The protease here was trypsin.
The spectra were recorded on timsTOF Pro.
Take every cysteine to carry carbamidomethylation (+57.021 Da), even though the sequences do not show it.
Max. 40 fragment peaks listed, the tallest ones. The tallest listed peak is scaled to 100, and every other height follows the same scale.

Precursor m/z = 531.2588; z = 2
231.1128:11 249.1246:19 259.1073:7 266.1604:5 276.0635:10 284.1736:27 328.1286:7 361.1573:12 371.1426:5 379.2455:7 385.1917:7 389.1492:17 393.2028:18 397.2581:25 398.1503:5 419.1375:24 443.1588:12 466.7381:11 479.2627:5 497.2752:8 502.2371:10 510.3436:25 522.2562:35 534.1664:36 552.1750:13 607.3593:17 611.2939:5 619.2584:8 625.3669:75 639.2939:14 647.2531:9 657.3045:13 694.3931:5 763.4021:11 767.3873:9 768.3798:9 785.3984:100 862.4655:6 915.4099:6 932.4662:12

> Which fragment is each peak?
284.17: y2; 397.26: y3; 510.34: y4; 625.37: y5; 785.40: y6; 393.20: y6^2; 932.47: y7; 466.74: y7^2; 552.18: b4; 915.41: b7; 266.16: y2-H2O; 379.25: y3-H2O; 607.36: y5-H2O; 767.39: y6-H2O; 768.38: y6-NH3; 259.11: b2-H2O; 419.14: b3-H2O; 534.17: b4-H2O; 647.25: b5-H2O; 249.12: a2; 522.26: prec-H2O^2; 276.06: CD internal; 389.15: CDI internal; 479.26: DIIH internal; 502.24: CDII internal

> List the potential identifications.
{"EFCDIIHK": "99%"}

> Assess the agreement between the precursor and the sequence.
The theoretical m/z is 531.2579, which gives an error of +1.8 ppm.